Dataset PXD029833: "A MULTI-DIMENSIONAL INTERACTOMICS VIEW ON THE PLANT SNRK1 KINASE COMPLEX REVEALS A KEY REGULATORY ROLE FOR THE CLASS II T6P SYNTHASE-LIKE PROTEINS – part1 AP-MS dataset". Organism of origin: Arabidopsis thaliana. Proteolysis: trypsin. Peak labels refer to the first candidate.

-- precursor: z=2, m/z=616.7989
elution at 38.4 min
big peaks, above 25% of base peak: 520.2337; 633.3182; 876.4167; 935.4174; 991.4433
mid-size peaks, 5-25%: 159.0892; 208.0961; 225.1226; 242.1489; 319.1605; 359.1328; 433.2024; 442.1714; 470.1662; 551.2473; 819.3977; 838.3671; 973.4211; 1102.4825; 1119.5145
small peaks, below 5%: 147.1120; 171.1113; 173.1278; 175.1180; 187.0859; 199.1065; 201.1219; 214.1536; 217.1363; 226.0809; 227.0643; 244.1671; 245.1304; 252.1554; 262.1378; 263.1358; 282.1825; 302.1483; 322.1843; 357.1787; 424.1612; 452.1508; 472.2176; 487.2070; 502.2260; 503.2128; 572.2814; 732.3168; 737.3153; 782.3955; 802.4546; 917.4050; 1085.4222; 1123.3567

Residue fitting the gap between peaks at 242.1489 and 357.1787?
Gap: 115.0298 | Match: aspartate (D) | Residue mass: 115.0269

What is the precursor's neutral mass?
Using (m/z − 1.00728) × 2, the mass is 1231.583 Da.

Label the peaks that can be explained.
| m/z | ion |
|---|---|
| 147.1120 | y_1 +K |
| 262.1378 | y_2 +D |
| 319.1605 | y_3 +G |
| 433.2024 | y_4 +N |
| 520.2337 | y_5 +S |
| 633.3182 | y_6 +L |
| 819.3977 | y_7 +W |
| 876.4167 | y_8 +G |
| 991.4433 | y_9 +D |
| 242.1489 | b_2 +LQ |
| 357.1787 | b_3 +D |
| 502.2260 | y_5-H2O |
| 503.2128 | y_5-NH3 |
| 1102.4825 | y_10-NH3 |
| 551.2473 | y_10-H2O^2 |
| 225.1226 | b_2-NH3 |
| 214.1536 | a_2 |
| 173.1278 | internal LS-CO |
| 201.1219 | internal LS |
| 359.1328 | internal DGW |
| 472.2176 | internal DGWL |
| 159.0892 | imm(W) |

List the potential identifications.
LQDGWLSNGDK
Assignment confidence: 99%
Next best: n/a

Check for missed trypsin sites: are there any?
It has none.

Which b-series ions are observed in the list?
b2 and b3.

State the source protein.
Peptidyl-prolyl cis-trans isomerase (At1g26550, A0A178WE75), residues 63 to 73.